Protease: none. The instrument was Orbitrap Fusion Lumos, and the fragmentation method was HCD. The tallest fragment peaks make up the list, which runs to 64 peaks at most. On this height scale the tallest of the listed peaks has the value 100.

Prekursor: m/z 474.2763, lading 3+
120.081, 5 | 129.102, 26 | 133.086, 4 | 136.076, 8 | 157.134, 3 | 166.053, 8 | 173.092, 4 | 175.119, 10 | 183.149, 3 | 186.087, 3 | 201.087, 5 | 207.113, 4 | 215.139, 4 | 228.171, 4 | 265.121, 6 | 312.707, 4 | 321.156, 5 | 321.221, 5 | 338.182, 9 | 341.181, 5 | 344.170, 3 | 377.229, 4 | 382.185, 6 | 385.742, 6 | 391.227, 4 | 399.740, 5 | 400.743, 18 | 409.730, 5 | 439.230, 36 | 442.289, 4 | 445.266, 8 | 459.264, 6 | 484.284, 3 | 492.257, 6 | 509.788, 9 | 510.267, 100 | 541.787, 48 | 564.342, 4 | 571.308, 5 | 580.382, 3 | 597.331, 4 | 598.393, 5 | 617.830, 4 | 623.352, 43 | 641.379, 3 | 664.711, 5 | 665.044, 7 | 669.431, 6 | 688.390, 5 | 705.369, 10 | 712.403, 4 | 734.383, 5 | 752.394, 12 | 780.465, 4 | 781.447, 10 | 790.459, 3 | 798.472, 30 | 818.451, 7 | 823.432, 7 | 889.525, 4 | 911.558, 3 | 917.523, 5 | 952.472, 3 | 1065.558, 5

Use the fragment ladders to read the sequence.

The 3+ precursor at m/z 474.2763 corresponds to a neutral mass of 1419.807 Da.

The y-ion series, read from the C-terminus, with a start of 19.018 (water plus a proton):
y1 175.119: +156.101 = R
y2 338.182: +163.063 = Y
y3 439.230: +101.048 = T
y4 510.267: +71.037 = A
y5 623.352: +113.085 = L/I
y6 752.394: +129.042 = E
y7 823.432: +71.038 = A
y8 952.472: +129.040 = E
y9 1065.558: +113.086 = L/I
From the end of the y ladder to the whole peptide (MH+): 355.26 = an unread stretch

b ladder, read from the N-terminal end, beginning with a proton (1.007):
b2 228.171: +227.164 = a gap that could be K + V
b 598.393: +370.222 = an unread stretch
b 669.431: +71.038 = A
b 798.472: +129.041 = E
b 911.558: +113.086 = L/I

Given the precursor mass, the b ion at 228.171 and the y ion at 1065.558 break bonds that are 128.09 apart: K

Sequence with mass gaps: [227.164 Da]KLEAELATYR. Read L as L or I.

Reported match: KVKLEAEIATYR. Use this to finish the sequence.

KV accounts for the 227.164 gap (calc. 227.163).
The peptide's calculated mass is 1419.809 Da.

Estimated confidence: 0.99
Fragment annotation: 510.267 y4, 623.352 y5, 439.230 y3, 798.472 b7, 752.394 y6, 175.119 y1, 781.447 b7-NH3, 338.182 y2, 136.076 imm. Y, 823.432 y7, 669.431 b6, 492.257 y4-H2O, 734.383 y6-H2O, 399.740 b7²⁺, 201.087 internal EA, 321.156 y2-NH3, 598.393 b5, 1065.558 y9, 780.465 b7-H2O, 391.227 b7-NH3²⁺, 173.092 internal AT, 597.331 y10²⁺, 228.171 b2, 952.472 y8, 911.558 b8, 580.382 b5-H2O